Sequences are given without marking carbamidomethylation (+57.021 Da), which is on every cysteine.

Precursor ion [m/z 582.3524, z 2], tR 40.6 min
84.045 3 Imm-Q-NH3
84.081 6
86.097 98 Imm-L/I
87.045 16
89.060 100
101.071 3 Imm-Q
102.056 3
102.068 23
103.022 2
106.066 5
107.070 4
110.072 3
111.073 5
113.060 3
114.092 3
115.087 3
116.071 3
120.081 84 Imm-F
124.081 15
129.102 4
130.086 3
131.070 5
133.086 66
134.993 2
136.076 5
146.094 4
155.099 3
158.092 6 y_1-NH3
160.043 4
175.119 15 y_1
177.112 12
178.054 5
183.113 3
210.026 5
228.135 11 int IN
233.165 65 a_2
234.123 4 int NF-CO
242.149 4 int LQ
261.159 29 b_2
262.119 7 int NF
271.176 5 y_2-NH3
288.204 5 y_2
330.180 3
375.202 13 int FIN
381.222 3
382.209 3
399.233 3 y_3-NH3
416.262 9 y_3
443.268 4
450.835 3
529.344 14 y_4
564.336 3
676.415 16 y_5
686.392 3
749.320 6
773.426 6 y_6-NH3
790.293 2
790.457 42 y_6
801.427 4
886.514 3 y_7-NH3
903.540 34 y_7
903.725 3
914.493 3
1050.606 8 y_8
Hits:
  LFINFLQLR 99%
Modified residues: none
Formula: C57H90N14O12
Intensity explained: 58%
Backbone bonds with an ion: 8 of 8
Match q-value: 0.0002
Protein's organism: Plasmodium falciparum
Neutral mass: 1162.690 Da

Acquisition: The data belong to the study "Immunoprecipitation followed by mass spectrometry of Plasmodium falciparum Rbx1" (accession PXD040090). organism=Plasmodium falciparum 3D7. Sample conditions: genotype: episomal PfRbx1-myc expression; treatment: Myc-Trap immunoprecipitation; extract: anti-Myc immunoprecipitate eluate. Proteins were cut into peptides with trypsin. Which instrument and fragmentation? Q Exactive HF and HCD.